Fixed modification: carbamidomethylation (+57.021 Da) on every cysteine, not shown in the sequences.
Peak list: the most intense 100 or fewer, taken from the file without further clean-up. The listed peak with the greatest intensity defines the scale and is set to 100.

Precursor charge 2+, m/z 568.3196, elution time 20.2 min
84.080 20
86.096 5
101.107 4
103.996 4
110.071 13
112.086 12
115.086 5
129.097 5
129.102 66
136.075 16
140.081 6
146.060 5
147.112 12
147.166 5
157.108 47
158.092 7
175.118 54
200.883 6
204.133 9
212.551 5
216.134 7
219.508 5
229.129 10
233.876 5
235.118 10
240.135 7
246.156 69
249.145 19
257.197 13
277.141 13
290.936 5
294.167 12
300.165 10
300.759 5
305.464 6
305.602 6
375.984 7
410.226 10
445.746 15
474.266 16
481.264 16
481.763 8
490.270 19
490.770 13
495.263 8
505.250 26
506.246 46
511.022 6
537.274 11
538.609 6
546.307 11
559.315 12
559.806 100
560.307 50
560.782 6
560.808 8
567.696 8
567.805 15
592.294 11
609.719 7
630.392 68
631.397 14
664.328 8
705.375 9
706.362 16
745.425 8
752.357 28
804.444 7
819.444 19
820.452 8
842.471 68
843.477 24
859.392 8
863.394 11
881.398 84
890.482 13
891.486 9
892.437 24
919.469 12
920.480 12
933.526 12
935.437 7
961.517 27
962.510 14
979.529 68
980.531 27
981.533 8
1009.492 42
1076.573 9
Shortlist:
  RHPDTVIAAR: confident
Modified residues: none
Chemical formula: C48H82N18O14
Calculated monoisotopic mass: 1134.6258 Da
Mass error: -1.0 ppm
Intensity explained: 59%
Source protein: Glutamine--fructose-6-phosphate aminotransferase [isomerizing] (glmS, A0A1P8JKJ2)
Location: 169-178
Organism: Prevotella intermedia
Residues whose order the peaks leave open: T5-V6
Peaks accounted for: 559.806 = precursor-NH3++ | 246.156 = y2+ | 979.529 = y9+ | 630.392 = y6+ | 842.471 = y8+ | 175.118 = y1+ | 560.307 = precursor-NH3++ isotope | 157.108 = y1-H2O+ | 506.246 = b4+ | 961.517 = b9+ | 980.531 = y9+ isotope | 843.477 = y8+ isotope | 490.270 = y9++ | 819.444 = b7+ | 706.362 = b6+ | 481.264 = b9++ | 445.746 = b8++ | 631.397 = y6+ isotope | 890.482 = b8+ | 110.071 = imm H | 277.141 = b2-NH3+ | 490.770 = y9++ isotope | 294.167 = b2+ | 112.086 = imm R-NH3 | 933.526 = a9+ | 559.315 = precursor-H2O++ | 300.165 = y3-NH3+ | 229.129 = y2-NH3+ | 235.118 = internal HP | 410.226 = b7++ | 891.486 = b8+ isotope | 481.763 = b9++ isotope | 745.425 = y7+ | 820.452 = b7+ isotope | 560.808 = precursor-NH3++ 2nd isotope | 981.533 = y9+ 2nd isotope | 158.092 = y1-NH3+ | 86.096 = imm L/I
Looks chimeric with: SKDVITATDGK (2+), giving 147.112 = y1+ | 204.133 = y2+ | 216.134 = b2+ | 592.294 = y6+ | 705.375 = y7+ | 804.444 = y8+ | 919.469 = y9+

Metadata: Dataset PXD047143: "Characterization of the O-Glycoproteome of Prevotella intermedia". In terms of species, the sample is from Prevotella intermedia ATCC 25611 = DSM 20706. The sample: strain: ATCC 25611. The digest was prepared with trypsin. Spectrometer: Orbitrap Fusion Lumos.